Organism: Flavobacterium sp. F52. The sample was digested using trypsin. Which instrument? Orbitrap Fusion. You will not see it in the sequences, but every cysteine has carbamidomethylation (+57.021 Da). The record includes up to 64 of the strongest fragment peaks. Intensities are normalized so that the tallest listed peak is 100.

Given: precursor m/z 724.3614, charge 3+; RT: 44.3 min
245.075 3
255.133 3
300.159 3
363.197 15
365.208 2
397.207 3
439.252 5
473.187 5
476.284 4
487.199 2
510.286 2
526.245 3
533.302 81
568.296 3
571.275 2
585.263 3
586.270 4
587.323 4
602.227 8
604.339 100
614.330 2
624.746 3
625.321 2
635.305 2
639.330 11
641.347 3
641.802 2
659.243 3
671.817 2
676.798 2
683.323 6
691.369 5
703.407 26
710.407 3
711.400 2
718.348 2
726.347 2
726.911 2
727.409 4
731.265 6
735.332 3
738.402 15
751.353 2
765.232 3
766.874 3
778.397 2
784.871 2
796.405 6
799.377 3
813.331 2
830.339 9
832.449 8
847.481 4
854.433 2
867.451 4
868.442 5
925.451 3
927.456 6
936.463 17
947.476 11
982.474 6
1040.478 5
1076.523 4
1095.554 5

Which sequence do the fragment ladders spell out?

Precursor at m/z 724.3614 and 3+, hence neutral mass 2170.062 Da.

y series, reading in from the C-terminus, initial value water plus a proton (19.018):
y? 363.197: +344.179 = an unassigned stretch
y? 476.284: +113.087 = L/I
y? 533.302: +57.018 = G
y? 604.339: +71.037 = A
y? 703.407: +99.068 = V
y? 832.449: +129.042 = E
y? 947.476: +115.027 = D
y? 1076.523: +129.047 = E
Remainder from the last y ion to MH+: 1094.55 = an unassigned stretch

The b series is read from the N-terminus and starts from a proton (1.007):
b? 300.159: +299.152 = maybe L/I + W; order not shown
b? 397.207: +97.048 = P
b? 510.286: +113.079 = L/I
b? 639.330: +129.044 = E
b? 738.402: +99.072 = V
b? 867.451: +129.049 = E
b? 982.474: +115.023 = D
b? 1095.554: +113.080 = L/I

From these steps alone: [299.152]PLEVEDLEDEVAGL[344.179]. L is written for L/I.

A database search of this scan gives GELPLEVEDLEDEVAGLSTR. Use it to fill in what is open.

- GEL: calculated 299.148, observed 299.152
- STR: calculated 344.181, observed 344.179
The peptide's calculated mass is 2170.064 Da.

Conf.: almost certain, 99%
Ion assignments:
363.197: y3
476.284: y4
533.302: y5
604.339: y6
703.407: y7
832.449: y8
947.476: y9
1076.523: y10
766.874: y14 2+
936.463: y17 2+
300.159: b3
397.207: b4
510.286: b5
639.330: b6
738.402: b7
867.451: b8
982.474: b9
1095.554: b10
927.456: y17-H2O 2+
710.407: a7
718.348: prec-H2O 3+
245.075: int(ED)
439.252: int(PLEV)
473.187: int(EVED)
487.199: int(EDLE)
568.296: int(PLEVE)
683.323: int(PLEVED)